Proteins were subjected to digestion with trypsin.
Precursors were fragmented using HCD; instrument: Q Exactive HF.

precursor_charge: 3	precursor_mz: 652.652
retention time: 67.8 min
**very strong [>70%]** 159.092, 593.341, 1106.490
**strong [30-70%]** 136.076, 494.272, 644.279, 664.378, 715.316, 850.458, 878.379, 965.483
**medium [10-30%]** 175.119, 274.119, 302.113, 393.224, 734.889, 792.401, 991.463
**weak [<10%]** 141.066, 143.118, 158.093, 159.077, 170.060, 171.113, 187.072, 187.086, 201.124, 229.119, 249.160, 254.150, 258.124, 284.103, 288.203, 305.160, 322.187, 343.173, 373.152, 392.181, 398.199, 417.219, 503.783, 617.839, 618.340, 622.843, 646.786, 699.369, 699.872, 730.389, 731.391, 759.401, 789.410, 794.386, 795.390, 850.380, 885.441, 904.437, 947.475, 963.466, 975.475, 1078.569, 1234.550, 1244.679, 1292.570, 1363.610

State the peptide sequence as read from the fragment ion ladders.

The 3+ precursor ion, m/z 652.652, has neutral mass 1954.934 Da.

Beginning at water plus a proton (19.018), read the y ions from the C-terminus:
y1 175.119: +156.101 = R
y2 322.187: +147.068 = F
y3 393.224: +71.037 = A
y4 494.272: +101.048 = T
y5 593.341: +99.069 = V
y6 664.378: +71.037 = A
y7 850.458: +186.080 = W
y8 965.483: +115.025 = D
y9 1078.569: +113.086 = L/I
Remainder from the last y ion to MH+: 877.37 = a gap, left open

b series, read from the N-terminus, starting from a proton (1.007):
b(n) 343.173: +342.166 = a gap, perhaps R + W
b(n) 644.279: +301.106 = a gap, perhaps D + W
b(n) 715.316: +71.037 = A
b(n) 878.379: +163.063 = Y
b(n) 991.463: +113.084 = L/I
b(n) 1106.490: +115.027 = D
b(n) 1292.570: +186.080 = W
b(n) 1363.610: +71.040 = A

Putting the steps together: <342.166><301.106>AYLDWAVTAFR. This is not a full sequence. Read L as L or I.

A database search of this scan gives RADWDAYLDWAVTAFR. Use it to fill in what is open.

RAD accounts for the 342.166 gap (calc. 342.165).
WD accounts for the 301.106 gap (calc. 301.106).
The peptide's calculated mass is 1954.933 Da.

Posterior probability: 0.99
Marked peaks: 159.092 imm W | 1106.490 b9 | 593.341 y5 | 664.378 y6 | 878.379 b7 | 136.076 imm Y | 715.316 b6 | 494.272 y4 | 965.483 y8 | 850.458 y7 | 644.279 b5 | 175.119 y1 | 393.224 y3 | 991.463 b8 | 302.113 internal-DW | 274.119 internal-DW-CO | 1078.569 y9 | 850.380 a7 | 229.119 internal-LD | 322.187 y2 | 963.466 a8 | 343.173 b3 | 143.118 internal-AV-CO | 392.181 internal-YLD | 201.124 internal-VT | 305.160 y2-NH3 | 171.113 internal-AV | 646.786 b10++ | 159.077 internal-AD-CO | 258.124 internal-WA | 373.152 internal-ADW | 1363.610 b11 | 187.072 internal-AD | 1292.570 b10 | 158.093 y1-NH3 | 417.219 y7-NH3++ | 947.475 y8-H2O